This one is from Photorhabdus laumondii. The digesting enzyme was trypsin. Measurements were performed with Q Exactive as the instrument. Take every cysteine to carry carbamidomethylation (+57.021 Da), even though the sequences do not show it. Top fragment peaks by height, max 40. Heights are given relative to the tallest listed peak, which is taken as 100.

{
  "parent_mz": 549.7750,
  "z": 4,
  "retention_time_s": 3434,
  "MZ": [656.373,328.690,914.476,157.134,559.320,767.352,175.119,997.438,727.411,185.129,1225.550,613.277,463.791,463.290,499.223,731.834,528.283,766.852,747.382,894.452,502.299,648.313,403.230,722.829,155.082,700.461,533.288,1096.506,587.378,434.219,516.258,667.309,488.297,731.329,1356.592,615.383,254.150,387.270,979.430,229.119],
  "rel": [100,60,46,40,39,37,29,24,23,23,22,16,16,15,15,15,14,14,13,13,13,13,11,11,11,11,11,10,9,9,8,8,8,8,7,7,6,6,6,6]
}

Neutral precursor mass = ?
2195.071 Da, calculated as (m/z − 1.00728) × 4.

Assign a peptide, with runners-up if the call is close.
GPVEHDGFSAVEMIAPGVIDR
Conf.: 0.99

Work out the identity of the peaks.
175.119: y1, 403.230: y3, 502.299: y4, 559.320: y5, 656.373: y6, 328.690: y6^2, 727.411: y7, 648.313: y18^3, 155.082: b2, 254.150: b3, 997.438: b10, 499.223: b10^2, 1096.506: b11, 1225.550: b12, 613.277: b12^2, 1356.592: b13, 979.430: b10-18, 157.134: internal IA-28, 185.129: internal IA, 229.119: internal VE

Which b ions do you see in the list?
b2, b3, b10, b11, b12 and b13.

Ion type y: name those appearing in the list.
y1, y3, y4, y5, y6, y7 and y18.

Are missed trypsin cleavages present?
Missed cleavages: none.